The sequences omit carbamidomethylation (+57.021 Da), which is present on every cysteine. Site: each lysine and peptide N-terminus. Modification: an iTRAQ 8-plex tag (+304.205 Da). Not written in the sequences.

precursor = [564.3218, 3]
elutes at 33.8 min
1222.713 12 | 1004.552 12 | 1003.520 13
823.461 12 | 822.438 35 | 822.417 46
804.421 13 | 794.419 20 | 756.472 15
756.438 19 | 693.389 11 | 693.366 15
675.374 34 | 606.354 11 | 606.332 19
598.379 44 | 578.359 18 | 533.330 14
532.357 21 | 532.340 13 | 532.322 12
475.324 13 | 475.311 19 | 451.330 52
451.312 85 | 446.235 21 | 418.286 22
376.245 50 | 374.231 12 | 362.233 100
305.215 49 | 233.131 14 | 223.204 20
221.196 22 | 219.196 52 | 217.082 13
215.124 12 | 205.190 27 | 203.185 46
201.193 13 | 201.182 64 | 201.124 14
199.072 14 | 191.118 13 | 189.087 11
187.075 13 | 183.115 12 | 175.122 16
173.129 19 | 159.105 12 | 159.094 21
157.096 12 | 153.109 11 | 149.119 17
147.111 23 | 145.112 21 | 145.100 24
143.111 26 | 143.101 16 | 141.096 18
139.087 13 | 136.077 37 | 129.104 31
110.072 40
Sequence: GPFSEISAFK
P(correct): 0.99
Calculated mass: 1689.9551 Da
Precursor mass error: -6.8 ppm
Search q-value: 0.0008
From protein: Fibronectin type-III domain-containing protein (HCFC1, A0ABI7VWJ8)
Precursor neutral mass: 1689.944 Da
Order not shown by the fragments: P2-F3, I6-A8
Peaks accounted for: 451.312 (y(1) +K), 598.379 (y(2) +F), 362.233 (b(1) +G), 606.354 (b(3) +PF), 693.389 (b(4) +S), 822.438 (b(5) +E), 675.374 (b(4)-H2O), 804.421 (b(5)-H2O), 1004.552 (b(7)-H2O), 578.359 (a(3))

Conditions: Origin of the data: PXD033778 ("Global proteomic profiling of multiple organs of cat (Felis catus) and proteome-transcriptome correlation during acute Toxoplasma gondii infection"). Taxon: Felis catus. Conditions of this sample: time: 7 days post-infection. Cleavage enzyme: trypsin. Mass spectrometer used: TripleTOF 5600.